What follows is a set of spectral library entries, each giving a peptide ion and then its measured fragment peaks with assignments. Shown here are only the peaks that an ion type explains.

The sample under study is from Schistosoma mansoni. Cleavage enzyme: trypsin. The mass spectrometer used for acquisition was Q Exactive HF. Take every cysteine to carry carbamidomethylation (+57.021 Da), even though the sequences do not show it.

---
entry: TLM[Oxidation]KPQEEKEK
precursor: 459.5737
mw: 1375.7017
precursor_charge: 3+
mz_array: [101.071, 101.108, 129.102, 130.086, 147.113, 187.144, 197.129, 215.138, 226.118, 258.145, 261.126, 276.138, 276.155, 404.250, 484.202, 581.790, 612.298, 662.335, 741.339, 790.390, 887.445, 1015.537]
intensity_array: [95, 10, 331, 17, 29, 712, 35, 41, 31, 25, 19, 96, 25, 25, 39, 21, 91, 69, 47, 29, 1000, 49]
assignment: ["immonium Q", "immonium K", "y1-H2O", "y1-NH3", "y1", "a2", "b2-H2O", "b2", "internal-PQ", "y2-H2O", "internal-LM[Oxidation]", "internal-M[Oxidation]K", "y2", "y3", "internal-PQEE", "y9 2+", "internal-PQEEK", "y5", "internal-PQEEKE", "y6", "y7", "y8"]
How sure: confident

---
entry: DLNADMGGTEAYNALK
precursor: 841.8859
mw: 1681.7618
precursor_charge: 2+
mz_array: [129.102, 130.086, 136.075, 147.112, 158.092, 186.087, 201.123, 229.118, 260.196, 301.113, 325.150, 331.234, 343.160, 349.150, 396.188, 414.197, 420.187, 428.249, 445.277, 512.198, 529.223, 608.339, 679.378, 808.418, 909.465, 966.485, 1005.494, 1006.481, 1023.506, 1154.550, 1269.573, 1340.612, 1454.646]
intensity_array: [55, 33, 49, 74, 116, 300, 655, 300, 76, 213, 51, 76, 287, 131, 37, 119, 68, 41, 193, 39, 128, 241, 194, 199, 172, 401, 41, 73, 1000, 451, 474, 225, 211]
assignment: ["y1-H2O", "y1-NH3", "immonium Y", "y1", "internal-NA-CO", "internal-NA", "a2", "b2", "y2", "internal-NAD", "b3-H2O", "y3", "b3", "internal-AYN", "b4-H2O", "b4", "internal-AYNA", "y4-NH3", "y4", "b5-NH3", "b5", "y5", "y6", "y7", "y8", "y9", "y10-H2O", "y10-NH3", "y10", "y11", "y12", "y13", "y14"]
How sure: confident